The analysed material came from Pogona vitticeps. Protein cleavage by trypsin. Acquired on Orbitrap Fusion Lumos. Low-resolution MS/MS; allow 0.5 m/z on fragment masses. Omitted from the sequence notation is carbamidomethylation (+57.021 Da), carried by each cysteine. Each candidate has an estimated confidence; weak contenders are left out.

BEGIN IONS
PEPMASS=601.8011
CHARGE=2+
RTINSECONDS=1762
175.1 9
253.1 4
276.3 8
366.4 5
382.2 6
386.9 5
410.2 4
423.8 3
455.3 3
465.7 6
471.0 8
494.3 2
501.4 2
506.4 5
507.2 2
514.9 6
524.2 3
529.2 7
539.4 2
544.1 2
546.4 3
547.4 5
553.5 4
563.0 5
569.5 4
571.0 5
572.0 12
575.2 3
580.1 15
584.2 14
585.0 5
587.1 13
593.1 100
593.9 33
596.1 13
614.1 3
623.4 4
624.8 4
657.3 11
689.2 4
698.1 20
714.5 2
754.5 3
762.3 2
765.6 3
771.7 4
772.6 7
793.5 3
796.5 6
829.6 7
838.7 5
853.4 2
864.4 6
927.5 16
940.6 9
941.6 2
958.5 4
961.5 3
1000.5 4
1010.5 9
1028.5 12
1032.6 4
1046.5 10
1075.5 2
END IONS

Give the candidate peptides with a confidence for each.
{"SSSKRYTMSR": "98%"}

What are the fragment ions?
593.1,parent-18^2
1028.5,y8 or b9
657.3,y5
175.1,b2 or y1
1010.5,b9-18 or y8-18
796.5,y6-17
1000.5,a9
546.4,b5
494.3,y4

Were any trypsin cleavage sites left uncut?
The enzyme failed to cut after K4 and R5, giving a count of 2.